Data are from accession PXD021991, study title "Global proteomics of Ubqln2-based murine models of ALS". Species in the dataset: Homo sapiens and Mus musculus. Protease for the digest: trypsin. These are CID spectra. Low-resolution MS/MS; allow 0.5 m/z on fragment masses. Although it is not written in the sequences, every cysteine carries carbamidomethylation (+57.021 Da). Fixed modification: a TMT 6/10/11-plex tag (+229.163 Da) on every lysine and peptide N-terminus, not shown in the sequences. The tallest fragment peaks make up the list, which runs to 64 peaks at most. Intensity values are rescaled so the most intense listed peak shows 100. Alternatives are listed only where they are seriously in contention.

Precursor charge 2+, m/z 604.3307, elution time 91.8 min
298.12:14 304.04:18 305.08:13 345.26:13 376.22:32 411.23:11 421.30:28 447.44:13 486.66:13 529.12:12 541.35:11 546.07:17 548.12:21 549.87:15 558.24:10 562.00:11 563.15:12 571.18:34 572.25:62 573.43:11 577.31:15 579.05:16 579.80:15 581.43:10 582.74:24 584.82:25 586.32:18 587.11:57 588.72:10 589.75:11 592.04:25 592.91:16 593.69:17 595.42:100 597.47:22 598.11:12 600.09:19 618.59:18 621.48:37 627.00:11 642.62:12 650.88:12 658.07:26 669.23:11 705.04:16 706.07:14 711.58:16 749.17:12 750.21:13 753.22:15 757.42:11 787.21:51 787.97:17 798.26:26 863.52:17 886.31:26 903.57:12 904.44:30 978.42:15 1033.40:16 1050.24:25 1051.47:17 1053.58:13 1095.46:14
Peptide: DLEAEVFR [0.99]
PTMs: only the fixed ones; Theoretical neutral mass: 1206.6447 Da; Share of listed intensity explained: 31%; Bond coverage: 7 of 7; Residues the ladder does not order: none
Identified fragments: 421.30 (y(3)), 621.48 (y(5)), 750.21 (y(6)), 863.52 (y(7)), 345.26 (b(1)), 587.11 (b(3)), 658.07 (b(4)), 787.21 (b(5)), 886.31 (b(6)), 1033.40 (b(7)), 304.04 (y(2)-H2O), 595.42 (parent-H2O²⁺)